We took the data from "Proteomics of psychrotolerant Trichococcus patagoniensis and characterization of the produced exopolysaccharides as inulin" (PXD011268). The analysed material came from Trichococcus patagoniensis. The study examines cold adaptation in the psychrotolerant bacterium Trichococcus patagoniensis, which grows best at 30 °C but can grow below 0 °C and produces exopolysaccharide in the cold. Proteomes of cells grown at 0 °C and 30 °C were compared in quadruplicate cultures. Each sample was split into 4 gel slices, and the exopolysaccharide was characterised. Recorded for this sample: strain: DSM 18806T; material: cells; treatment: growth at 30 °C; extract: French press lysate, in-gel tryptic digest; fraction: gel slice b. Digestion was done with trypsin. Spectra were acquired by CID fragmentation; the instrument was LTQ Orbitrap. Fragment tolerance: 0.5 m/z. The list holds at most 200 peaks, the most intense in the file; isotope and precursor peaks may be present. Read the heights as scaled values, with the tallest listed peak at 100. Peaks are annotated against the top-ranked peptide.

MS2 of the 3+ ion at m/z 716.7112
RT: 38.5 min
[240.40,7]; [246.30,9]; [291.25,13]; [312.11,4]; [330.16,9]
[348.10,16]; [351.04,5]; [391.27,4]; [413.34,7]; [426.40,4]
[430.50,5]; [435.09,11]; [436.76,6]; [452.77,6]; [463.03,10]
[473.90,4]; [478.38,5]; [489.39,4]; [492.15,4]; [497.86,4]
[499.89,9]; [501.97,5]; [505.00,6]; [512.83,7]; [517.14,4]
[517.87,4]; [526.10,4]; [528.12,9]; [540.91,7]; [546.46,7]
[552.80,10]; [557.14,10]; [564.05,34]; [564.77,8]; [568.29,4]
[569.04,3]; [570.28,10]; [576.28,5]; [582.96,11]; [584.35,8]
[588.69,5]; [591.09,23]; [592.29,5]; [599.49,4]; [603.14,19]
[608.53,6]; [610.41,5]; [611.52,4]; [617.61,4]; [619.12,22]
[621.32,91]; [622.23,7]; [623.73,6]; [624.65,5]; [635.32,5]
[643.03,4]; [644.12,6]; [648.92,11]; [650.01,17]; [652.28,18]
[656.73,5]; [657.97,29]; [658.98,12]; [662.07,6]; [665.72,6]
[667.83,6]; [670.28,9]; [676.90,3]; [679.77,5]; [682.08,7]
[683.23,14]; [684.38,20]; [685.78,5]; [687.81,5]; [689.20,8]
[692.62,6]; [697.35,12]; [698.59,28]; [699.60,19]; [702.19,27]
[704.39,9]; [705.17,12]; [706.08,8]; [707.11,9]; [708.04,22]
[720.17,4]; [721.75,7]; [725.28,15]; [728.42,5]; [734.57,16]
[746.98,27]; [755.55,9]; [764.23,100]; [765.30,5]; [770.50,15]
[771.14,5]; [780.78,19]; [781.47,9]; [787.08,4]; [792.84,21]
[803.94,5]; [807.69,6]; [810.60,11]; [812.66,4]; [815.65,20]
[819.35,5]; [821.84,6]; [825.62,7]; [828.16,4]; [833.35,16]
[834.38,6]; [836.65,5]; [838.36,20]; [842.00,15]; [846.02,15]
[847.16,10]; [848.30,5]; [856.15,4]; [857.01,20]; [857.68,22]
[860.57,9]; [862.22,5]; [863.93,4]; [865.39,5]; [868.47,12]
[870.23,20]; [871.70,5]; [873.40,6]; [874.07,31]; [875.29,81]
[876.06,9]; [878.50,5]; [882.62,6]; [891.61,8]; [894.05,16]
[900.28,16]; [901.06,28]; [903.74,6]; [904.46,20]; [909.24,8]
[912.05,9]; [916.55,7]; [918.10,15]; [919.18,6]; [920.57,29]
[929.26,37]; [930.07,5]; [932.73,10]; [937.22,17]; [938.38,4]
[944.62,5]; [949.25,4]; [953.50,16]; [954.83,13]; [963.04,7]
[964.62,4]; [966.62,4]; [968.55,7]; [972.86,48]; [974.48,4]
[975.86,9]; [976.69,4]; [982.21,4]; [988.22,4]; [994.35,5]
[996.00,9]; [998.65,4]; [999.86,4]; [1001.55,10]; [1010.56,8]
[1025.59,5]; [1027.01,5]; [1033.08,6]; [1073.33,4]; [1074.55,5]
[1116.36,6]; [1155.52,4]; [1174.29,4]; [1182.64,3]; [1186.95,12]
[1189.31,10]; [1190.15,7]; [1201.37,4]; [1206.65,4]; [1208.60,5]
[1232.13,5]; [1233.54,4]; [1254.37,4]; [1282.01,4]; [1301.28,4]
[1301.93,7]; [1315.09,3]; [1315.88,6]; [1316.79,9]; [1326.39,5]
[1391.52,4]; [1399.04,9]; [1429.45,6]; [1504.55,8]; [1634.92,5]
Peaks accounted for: 348.10 (y4+); 435.09 (y5+); 564.05 (y6+); 603.14 (y7-H2O+); 619.12 (b6+); 621.32 (y7+); 622.23 (y7+ 13C); 702.19 (y8-H2O+); 720.17 (y8+); 764.23 (b15++); 792.84 (b16++); 833.35 (y9+); 834.38 (y9+ 13C); 857.68 (b17++); 901.06 (b18++ or b9+); 904.46 (y10+); 929.26 (b19++); 972.86 (b20++); 1001.55 (b21++)
Best match: GVSFDLKPGETLAIVGESGSGK (confidence 98%)
PTMs: none
Formula: C94H154N24O33
Cleavages seen: 11 of 21
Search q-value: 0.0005
Species: Trichococcus patagoniensis
Measured neutral mass: 2147.112 Da